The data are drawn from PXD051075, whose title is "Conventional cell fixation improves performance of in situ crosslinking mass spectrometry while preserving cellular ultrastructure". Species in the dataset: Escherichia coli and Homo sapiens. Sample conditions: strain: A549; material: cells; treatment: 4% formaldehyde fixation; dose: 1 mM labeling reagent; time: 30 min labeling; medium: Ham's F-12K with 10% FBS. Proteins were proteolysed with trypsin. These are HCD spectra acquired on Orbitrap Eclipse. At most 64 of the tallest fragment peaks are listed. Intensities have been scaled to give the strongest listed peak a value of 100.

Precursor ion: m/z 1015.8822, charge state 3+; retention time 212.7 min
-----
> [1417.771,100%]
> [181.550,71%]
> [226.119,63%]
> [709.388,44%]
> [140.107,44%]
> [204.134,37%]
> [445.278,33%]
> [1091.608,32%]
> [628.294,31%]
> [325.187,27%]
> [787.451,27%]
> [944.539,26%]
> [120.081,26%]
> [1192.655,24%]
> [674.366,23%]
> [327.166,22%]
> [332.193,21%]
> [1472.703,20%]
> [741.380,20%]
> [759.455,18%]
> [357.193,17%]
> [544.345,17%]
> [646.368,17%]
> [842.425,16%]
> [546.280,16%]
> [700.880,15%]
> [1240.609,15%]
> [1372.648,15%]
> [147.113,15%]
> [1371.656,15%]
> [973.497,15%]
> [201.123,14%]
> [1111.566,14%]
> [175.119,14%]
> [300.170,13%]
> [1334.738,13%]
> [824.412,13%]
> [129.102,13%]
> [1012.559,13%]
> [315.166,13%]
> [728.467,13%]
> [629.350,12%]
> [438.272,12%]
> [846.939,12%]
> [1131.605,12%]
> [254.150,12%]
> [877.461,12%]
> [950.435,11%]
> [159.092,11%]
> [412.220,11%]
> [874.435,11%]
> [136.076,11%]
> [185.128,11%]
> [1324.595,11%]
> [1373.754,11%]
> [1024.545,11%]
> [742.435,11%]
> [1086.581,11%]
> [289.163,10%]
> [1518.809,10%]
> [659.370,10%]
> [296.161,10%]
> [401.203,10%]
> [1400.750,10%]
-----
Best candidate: IWGLGFLPQVSTDLTPQTFSEK[Propionyl]VLQGK [0.90]
Mods: propionylation on K22; Monoisotopic mass: 3044.6223 Da; Error: +0.8 ppm; Intensity explained: 60%; Cleavages seen: 16 of 26; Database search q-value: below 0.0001; Residues whose order the peaks leave open: I1-W2, L4-F6, P8-Q9, V10-L14, P16-Q17, S20-E21
Annotation: y1 at 147.113 | y2 at 204.134 | y3 at 332.193 | y4 at 445.278 | y5 at 544.345 | y6 at 728.467 | y8 at 944.539 | y9 at 1091.608 | y10 at 1192.655 | y12 at 1417.771 | y12(2+) at 709.388 | y13 at 1518.809 | b2 at 300.170 | b3 at 357.193 | b6 at 674.366 | b7 at 787.451 | b9 at 1012.559 | y1-H2O at 129.102 | y3-NH3 at 315.166 | y12-NH3 at 1400.750 | y12-NH3(2+) at 700.880 | a6 at 646.368 | a7 at 759.455 | internal PQ at 226.119 | internal PQV at 325.187 | internal TPQ at 327.166 | internal SEK[Propionyl] at 401.203 | internal PQVS at 412.220 | internal LPQV at 438.272 | internal PQVSTD at 628.294 | imm(F) at 120.081 | imm(W) at 159.092